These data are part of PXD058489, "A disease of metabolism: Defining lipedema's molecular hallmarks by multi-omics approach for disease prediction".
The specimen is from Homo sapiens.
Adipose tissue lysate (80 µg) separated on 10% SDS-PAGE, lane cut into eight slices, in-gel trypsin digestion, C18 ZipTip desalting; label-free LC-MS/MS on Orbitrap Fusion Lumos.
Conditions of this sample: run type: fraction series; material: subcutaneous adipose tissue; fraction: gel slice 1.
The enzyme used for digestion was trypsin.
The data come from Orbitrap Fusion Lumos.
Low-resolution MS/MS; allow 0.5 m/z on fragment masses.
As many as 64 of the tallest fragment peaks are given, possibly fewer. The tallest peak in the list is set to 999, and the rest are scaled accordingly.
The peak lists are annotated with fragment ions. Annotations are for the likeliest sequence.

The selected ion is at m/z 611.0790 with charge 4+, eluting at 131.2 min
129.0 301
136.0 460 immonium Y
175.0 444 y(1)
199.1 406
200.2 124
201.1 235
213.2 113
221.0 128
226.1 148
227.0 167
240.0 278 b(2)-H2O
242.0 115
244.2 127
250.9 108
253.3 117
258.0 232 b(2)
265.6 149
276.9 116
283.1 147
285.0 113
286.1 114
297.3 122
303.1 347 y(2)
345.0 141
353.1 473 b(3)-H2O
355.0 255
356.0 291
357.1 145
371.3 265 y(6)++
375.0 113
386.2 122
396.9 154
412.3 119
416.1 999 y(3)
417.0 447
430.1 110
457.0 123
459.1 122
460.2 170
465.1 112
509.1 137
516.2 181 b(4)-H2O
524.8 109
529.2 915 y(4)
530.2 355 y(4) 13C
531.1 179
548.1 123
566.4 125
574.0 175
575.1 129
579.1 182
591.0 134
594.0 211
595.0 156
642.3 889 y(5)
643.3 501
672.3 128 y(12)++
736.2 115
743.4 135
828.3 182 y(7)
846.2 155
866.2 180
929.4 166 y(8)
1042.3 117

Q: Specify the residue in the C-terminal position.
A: Residue: arginine (R).

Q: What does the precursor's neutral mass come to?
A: First m/z − 1.00728, then × 4: 2440.287 Da.

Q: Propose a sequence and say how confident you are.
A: EQIYSSLDYGKDLTSVLILQR, 99%

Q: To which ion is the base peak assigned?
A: Peak m/z 416.1 -> y(3): the last 3 residues (LQR), charge 1+.

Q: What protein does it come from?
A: Spectrin beta chain, erythrocytic (SPTB, P11277), residues 657 to 677.

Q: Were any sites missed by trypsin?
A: Missed after K11; count 1.

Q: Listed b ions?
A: b2.